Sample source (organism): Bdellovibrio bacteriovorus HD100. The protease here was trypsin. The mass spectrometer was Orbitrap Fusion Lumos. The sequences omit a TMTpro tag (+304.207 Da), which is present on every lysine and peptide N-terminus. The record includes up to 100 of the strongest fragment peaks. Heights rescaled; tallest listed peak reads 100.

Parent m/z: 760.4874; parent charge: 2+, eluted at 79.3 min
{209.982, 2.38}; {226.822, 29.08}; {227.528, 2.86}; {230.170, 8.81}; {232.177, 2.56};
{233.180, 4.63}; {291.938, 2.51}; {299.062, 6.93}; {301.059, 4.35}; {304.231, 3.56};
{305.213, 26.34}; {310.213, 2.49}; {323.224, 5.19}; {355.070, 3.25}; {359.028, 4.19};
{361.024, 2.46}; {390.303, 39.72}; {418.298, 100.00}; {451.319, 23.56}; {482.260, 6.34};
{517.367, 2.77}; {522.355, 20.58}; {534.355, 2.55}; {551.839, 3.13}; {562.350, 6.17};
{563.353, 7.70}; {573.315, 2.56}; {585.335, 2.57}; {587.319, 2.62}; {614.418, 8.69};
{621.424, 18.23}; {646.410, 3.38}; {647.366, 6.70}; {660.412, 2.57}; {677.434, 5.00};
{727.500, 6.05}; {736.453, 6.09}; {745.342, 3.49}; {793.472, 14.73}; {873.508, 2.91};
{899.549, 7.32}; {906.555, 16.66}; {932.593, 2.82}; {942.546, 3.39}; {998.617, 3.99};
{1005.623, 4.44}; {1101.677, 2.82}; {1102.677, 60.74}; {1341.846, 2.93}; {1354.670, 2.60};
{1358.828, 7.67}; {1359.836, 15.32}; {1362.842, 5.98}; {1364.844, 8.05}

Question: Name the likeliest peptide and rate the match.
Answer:
1. IPVLGDVAK (confidence 0.99)

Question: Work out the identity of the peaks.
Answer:
  305.213 tag ion
  310.213 int PVL
  390.303 a1+
  418.298 b1+
  451.319 y1+
  482.260 int PVLGD
  522.355 y2+
  551.839 y8++
  614.418 b3+
  621.424 y3+
  727.500 b4+
  736.453 y4+
  793.472 y5+
  899.549 b6+
  906.555 y6+
  998.617 b7+
  1005.623 y7+
  1102.677 y8+

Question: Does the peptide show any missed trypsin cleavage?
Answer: Zero.

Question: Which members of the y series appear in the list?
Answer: y1, y2, y3, y4, y5, y6, y7 and y8.